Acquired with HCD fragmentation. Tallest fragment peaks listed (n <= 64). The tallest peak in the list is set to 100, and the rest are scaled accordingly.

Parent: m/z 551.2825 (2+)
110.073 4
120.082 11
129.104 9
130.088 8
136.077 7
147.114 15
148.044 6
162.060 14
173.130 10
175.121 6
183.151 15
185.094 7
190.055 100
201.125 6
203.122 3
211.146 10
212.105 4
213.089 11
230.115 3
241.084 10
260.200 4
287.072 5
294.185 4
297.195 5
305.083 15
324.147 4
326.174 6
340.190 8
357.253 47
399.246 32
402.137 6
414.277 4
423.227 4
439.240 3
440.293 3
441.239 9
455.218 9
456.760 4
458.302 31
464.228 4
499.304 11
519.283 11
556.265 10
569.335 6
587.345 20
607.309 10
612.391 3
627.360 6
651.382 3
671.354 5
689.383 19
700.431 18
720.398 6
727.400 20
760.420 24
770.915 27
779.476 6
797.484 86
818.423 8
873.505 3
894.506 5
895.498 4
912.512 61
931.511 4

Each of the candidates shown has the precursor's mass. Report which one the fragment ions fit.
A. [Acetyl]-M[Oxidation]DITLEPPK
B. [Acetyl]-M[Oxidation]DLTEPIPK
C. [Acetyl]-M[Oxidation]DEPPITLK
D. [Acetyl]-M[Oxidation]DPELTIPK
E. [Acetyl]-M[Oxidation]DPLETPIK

E

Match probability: 99%
Peak labels:
- 190.055: b1
- 797.484: y7
- 912.512: y8
- 357.253: y3
- 399.246: y7(2+)
- 458.302: y4
- 587.345: y5
- 700.431: y6
- 305.083: b2
- 147.114: y1
- 183.151: int PL-28
- 162.060: a1
- 519.283: parent-64(2+)
- 213.089: int DP
- 211.146: int PL
- 241.084: b2-64
- 441.239: int PLET
- 455.218: int DPLE
- 129.104: y1-18
- 340.190: int PLE
- 130.088: y1-17
- 185.094: int DP-28
- 402.137: b3
- 569.335: y5-18
- 779.476: y7-18
- 326.174: int DPL
- 287.072: b2-18
- 894.506: y8-18
- 260.200: y2
- 456.760: y8(2+)
- 440.293: y4-18
- 651.382: int PLETPI